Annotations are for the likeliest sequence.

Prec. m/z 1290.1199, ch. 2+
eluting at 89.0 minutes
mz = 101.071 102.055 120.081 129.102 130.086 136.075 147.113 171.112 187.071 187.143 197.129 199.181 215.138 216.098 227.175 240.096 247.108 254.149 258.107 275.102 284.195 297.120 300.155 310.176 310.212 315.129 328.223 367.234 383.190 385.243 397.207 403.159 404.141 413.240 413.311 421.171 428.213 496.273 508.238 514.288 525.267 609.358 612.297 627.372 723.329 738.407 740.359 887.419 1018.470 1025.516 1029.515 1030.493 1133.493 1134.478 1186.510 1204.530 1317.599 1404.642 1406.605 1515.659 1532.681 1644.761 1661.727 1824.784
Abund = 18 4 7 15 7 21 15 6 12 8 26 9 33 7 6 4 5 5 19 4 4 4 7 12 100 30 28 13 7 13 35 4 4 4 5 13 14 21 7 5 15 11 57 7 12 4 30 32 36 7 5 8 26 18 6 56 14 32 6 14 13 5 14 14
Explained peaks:
147.113 → y1 +K
310.176 → y2 +Y
397.207 → y3 +S
525.267 → y4 +Q
612.297 → y5 +S
740.359 → y6 +Q
887.419 → y7 +F
1018.470 → y8 +M
1133.493 → y9 +D
1204.530 → y10 +A
1317.599 → y11 +I
1404.642 → y12 +S
1532.681 → y13 +Q
1661.727 → y14 +E
1824.784 → y15 +Y
215.138 → b2 +LT
328.223 → b3 +L
627.372 → b6 +LGE
129.102 → y1-H2O
130.086 → y1-NH3
508.238 → y4-NH3
723.329 → y6-NH3
1186.510 → y10-H2O
1515.659 → y13-NH3
197.129 → b2-H2O
310.212 → b3-H2O
609.358 → b6-H2O
738.407 → b7-NH3
1029.515 → b9-H2O
1030.493 → b9-NH3
187.143 → a2
171.112 → LG internal
187.071 → GE internal
199.181 → LL-CO internal
216.098 → QS internal
227.175 → LL internal
240.096 → EQ-H2O internal
258.107 → EQ internal
284.195 → LLG internal
297.120 → GEQ-H2O internal
300.155 → LGE internal
315.129 → GEQ internal
385.243 → TLLG internal
403.159 → EQY-H2O internal
413.240 → LLGE internal
421.171 → EQY internal
428.213 → LGEQ internal
101.071 → Imm-Q
102.055 → Imm-E
120.081 → Imm-F
136.075 → Imm-Y
Rank 1: LTLLGEQYEQSIADMFQSQSYK
Posterior probability: 0.99
Modified residues: none
Explained intensity: 90%
Bonds covered: 18 of 21
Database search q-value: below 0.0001
From protein: Serine/threonine-protein kinase Tao (Tao, Q0KHQ5)
Location: 879-900
Observed mass: 2578.225 Da

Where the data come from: Source species: Drosophila melanogaster. Protease used: trypsin. Run on Q Exactive, fragmented with HCD.